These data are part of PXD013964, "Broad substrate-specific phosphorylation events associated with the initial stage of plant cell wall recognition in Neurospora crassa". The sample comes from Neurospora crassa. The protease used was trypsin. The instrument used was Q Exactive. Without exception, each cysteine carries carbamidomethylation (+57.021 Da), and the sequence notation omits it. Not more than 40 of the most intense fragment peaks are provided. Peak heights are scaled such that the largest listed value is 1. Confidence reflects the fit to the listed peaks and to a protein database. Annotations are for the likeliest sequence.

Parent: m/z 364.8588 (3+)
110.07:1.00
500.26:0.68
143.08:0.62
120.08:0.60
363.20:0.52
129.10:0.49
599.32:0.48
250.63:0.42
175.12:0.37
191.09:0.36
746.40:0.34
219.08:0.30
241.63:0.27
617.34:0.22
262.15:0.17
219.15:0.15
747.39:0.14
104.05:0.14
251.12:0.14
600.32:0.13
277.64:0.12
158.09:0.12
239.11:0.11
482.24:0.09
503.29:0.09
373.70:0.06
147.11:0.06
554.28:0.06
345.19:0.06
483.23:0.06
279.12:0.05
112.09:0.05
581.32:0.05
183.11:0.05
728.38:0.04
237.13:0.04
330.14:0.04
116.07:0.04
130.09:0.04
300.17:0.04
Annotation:
mz,ion
104.05,imm(M)
110.07,imm(H)
112.09,imm(R-NH3)
120.08,imm(F)
158.09,y1-NH3+
175.12,y1+
191.09,internal SM-CO
219.08,internal SM
237.13,internal VH
239.11,b4-NH3++
241.63,y4-H2O++
250.63,y4++
251.12,internal MF-CO
262.15,y2+
279.12,internal MF
300.17,y5++
330.14,b3-NH3+
345.19,y3-H2O+
363.20,y3+
373.70,y6++
482.24,y4-H2O+
483.23,y4-NH3+
500.26,y4+
581.32,y5-H2O+
599.32,y5+
728.38,y6-H2O+
746.40,y6+
Proposed sequence: KSMFVHTSR
Confidence in the match: 99%
Mods: none | Elemental formula: C47H77N15O13S | Precursor error: -0.0 ppm | Cleavages seen: 6 of 8 | Source protein: Large ribosomal subunit protein uL3 (rpl-3, P59671) | Stretches of unproven order: K1-M3